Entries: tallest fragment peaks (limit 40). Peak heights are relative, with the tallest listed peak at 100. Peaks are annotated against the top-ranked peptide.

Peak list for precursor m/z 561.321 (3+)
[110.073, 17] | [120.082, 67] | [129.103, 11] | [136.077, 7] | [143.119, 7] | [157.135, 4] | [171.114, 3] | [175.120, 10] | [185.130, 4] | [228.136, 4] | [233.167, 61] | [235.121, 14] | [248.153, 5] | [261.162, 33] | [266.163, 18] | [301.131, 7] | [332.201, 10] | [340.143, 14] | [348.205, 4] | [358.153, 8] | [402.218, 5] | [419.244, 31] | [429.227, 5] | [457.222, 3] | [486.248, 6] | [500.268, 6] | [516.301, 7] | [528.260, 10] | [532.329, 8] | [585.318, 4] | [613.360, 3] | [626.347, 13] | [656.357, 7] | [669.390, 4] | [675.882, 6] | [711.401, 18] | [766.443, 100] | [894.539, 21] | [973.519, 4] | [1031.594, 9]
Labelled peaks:
175.120,y1
419.244,y3
532.329,y4
669.390,y5
766.443,y6
894.539,y7
1031.594,y8
516.301,y8(2+)
626.347,y10(2+)
675.882,y11(2+)
711.401,y12(2+)
261.162,b2
332.201,b3
402.218,y3-17
233.167,a2
143.119,internal AV-28
157.135,internal LA-28
171.114,internal AV
185.130,internal LA
228.136,internal AVG
235.121,internal PH
266.163,internal HK
301.131,internal YH
348.205,internal PHI
358.153,internal GYH
429.227,internal YHK
457.222,internal VGYH
486.248,internal GYHK
110.073,immonium H
120.082,immonium F
136.077,immonium Y
Candidate sequences:
  FLAVGYHKPHIPFR, probability 99%
Mods: none | Elemental formula: C83H120N22O16 | Bonds covered: 10 of 13 | Protein: Iduronate 2-sulfatase (IDS, P22304) | Position in protein: 220-233 | Species: Homo sapiens | Observed mass: 1680.941 Da | Residues the ladder does not order: F1-L2, G5-Y6, P12-F13

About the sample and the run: The sample analysed here came from Homo sapiens. The data were collected using HCD fragmentation.